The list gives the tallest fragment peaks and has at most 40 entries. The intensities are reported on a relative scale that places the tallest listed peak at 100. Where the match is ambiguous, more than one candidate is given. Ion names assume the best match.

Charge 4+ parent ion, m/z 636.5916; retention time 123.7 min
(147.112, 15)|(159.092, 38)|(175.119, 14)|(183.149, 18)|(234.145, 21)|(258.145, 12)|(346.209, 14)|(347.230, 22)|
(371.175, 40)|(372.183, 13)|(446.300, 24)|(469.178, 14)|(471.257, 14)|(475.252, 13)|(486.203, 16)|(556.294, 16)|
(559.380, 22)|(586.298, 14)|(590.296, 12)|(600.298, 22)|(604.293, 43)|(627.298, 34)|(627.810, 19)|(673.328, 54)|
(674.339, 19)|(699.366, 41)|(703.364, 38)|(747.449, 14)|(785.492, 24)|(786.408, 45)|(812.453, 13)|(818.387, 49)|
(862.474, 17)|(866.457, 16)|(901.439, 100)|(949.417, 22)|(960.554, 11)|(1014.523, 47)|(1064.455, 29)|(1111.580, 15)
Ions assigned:
y1 +K: 147.112
y2 +S: 234.145
y3 +L: 347.230
y4 +V: 446.300
y5 +I: 559.380
y7 +GM: 747.449
y8 +N(+0.98): 862.474
y12(2+): 674.339
y15(2+) +IDR: 866.457
b4: 372.183
b5 +V: 471.257
b6 +E: 600.298
b7 +V: 699.366
b8 +L: 812.453
Shortlist:
- AGDKVEVLIDRIENEN(+0.98)GMIVLSK (confidence 0.95)
PTMs: deamidation on N16; Monoisotopic mass: 2542.3313 Da; Error: +2.4 ppm; Explained intensity: 27%; Order taken from the database: A1-K4, I9-R11, I12-E15, G17-M18

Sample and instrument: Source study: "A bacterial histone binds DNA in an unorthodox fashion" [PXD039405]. Experimental condition: organism: Bdellovibrio bacteriovorus; material: cells; extract: whole cell extract; method: Q Exactive, HCD, 120 min gradient. Digestion enzyme: trypsin. Ions fragmented via HCD.